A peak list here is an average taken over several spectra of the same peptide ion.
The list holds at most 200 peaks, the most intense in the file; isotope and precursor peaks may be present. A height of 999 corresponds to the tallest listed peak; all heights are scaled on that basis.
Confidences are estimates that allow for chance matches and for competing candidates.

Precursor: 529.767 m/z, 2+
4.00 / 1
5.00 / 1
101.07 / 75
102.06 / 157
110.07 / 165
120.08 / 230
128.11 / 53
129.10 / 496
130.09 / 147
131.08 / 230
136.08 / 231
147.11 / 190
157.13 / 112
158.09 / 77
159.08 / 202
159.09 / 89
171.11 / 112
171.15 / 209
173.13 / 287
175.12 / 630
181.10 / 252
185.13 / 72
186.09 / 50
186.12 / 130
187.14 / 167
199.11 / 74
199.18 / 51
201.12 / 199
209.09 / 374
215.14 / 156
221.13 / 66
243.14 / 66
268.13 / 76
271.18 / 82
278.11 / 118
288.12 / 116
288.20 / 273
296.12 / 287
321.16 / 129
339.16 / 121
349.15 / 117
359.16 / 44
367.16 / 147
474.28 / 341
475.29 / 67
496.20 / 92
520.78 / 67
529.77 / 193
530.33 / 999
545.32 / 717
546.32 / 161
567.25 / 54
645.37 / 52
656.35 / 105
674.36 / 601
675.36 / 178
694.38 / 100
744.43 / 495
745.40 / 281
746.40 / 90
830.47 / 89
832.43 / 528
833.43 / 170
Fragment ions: 175.12 y_1 +R, 288.20 y_2 +L, 474.28 y_3 +W, 545.32 y_4 +A, 674.36 y_5 +E, 745.40 y_6 +A, 832.43 y_7 +S, 158.09 y_1-NH3, 271.18 y_2-NH3, 656.35 y_5-H2O, 209.09 b_2-H2O, 296.12 b_3-H2O, 367.16 b_4-H2O, 496.20 b_5-H2O, 567.25 b_6-H2O, 102.06 a_1, 199.11 a_2, 529.77 parent++, 131.08 internal SA-CO, 159.08 internal SA, 288.12 internal SAE, 359.16 internal SAEA, 159.09 immonium W, 475.29 y_3 13C, 546.32 y_4 13C, 675.36 y_5 13C, 746.40 y_6 13C, 833.43 y_7 13C
Rank 1: EPSAEAWLR
Confidence: 0.99
Formula: C47H71N13O15 | Calculated monoisotopic mass: 1057.5193 Da | Share of listed intensity explained: 52% | Bonds covered: 7 of 8 | Residues the ladder does not order: E1-P2

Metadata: In terms of species, the sample is from Escherichia coli. Precursors were fragmented using HCD.